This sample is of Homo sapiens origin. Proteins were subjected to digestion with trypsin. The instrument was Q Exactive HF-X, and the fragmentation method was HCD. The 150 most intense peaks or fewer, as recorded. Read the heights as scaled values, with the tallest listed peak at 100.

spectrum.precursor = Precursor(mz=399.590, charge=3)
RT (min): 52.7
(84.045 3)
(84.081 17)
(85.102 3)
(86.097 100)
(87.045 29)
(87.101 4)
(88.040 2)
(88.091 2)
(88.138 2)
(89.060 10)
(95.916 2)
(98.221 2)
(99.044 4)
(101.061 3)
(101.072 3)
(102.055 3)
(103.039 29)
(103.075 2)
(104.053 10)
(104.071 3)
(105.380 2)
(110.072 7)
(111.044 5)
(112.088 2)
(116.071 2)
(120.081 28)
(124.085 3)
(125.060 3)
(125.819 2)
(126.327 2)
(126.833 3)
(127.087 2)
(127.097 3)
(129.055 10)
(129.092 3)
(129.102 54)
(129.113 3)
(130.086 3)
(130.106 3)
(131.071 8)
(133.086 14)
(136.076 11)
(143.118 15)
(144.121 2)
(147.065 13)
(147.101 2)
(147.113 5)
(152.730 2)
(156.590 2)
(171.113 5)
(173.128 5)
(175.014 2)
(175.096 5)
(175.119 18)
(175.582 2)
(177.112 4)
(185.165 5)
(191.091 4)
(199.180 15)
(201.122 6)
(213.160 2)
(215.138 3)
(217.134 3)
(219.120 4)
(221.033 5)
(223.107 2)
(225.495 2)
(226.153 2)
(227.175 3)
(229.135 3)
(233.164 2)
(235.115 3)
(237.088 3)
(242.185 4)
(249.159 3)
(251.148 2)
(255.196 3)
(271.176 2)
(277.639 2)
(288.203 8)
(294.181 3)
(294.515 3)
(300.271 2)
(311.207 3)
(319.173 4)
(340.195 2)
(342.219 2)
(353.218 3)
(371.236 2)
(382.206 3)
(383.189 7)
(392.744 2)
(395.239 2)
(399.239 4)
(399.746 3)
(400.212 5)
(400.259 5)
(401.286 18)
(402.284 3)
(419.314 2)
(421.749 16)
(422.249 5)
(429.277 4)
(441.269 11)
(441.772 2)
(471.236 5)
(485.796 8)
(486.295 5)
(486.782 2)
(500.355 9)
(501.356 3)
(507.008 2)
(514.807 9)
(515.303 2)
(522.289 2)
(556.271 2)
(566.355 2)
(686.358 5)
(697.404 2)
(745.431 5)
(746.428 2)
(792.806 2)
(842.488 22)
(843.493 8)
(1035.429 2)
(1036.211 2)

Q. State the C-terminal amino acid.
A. Arginine [R].

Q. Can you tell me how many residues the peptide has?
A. Its length is 11 residues.

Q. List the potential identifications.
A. LLKPGGMVLLR (confidence 99%)

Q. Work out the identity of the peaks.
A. immonium K-NH3 = 84.08, immonium L/I = 86.10, immonium L/I M+1 = 87.10, immonium M = 104.05, immonium R-NH3 = 112.09, immonium R = 129.11, y1 = 175.12, a2 = 199.18, b2 = 227.18, y2-NH3 = 271.18, y2 = 288.20, int(KPGG) = 340.20, y3 = 401.29, y8^2+ = 421.75, y8^2+ M+1 = 422.25, y9^2+ = 485.80, y9^2+ M+1 = 486.30, y4 = 500.36, y4 M+1 = 501.36, b7 = 697.40, y7 = 745.43, y7 M+1 = 746.43, y8 = 842.49, y8 M+1 = 843.49

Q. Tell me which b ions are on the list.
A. b2 and b7.

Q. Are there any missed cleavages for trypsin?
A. Missed sites: 0.